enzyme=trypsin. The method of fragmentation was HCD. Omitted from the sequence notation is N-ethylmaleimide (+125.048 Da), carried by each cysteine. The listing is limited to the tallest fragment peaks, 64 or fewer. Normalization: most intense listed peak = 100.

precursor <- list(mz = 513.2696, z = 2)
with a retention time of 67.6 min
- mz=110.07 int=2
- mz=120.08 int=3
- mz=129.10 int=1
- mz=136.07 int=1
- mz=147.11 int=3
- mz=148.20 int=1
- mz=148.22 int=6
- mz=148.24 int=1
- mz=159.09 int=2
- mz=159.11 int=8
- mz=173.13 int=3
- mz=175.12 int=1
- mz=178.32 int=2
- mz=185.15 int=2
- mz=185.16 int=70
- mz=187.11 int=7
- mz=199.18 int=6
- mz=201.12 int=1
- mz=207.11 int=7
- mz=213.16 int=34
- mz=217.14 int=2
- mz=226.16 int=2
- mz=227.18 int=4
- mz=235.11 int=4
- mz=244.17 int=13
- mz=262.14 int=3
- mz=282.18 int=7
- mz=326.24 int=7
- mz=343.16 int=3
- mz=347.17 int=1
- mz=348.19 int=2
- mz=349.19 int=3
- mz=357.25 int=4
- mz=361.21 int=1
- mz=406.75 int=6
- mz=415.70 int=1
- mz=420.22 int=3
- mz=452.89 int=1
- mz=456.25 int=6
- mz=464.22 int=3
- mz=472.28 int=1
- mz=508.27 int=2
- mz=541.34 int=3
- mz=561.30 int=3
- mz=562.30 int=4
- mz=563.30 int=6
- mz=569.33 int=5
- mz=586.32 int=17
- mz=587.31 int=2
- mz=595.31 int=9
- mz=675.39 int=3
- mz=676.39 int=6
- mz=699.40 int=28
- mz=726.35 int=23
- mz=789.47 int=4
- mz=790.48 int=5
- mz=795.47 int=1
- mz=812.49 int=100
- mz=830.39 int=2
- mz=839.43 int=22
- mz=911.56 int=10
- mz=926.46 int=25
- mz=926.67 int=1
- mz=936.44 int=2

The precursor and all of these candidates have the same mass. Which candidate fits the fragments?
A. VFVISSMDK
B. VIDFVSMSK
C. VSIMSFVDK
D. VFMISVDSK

VSIMSFVDK, option C. Looking at matched b and y ions, we get 3 for A, 3 for B, 10 for C and 2 for D.

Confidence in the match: high, 99%
Identified fragments: 926.46 -> y8, 726.35 -> y6, 839.43 -> y7, 595.31 -> y5, 159.11 -> a2, 282.18 -> b3-H2O, 187.11 -> b2, 120.08 -> immonium F, 147.11 -> y1, 420.22 -> y7^2, 262.14 -> y2, 508.27 -> y4, 361.21 -> y3, 129.10 -> y1-H2O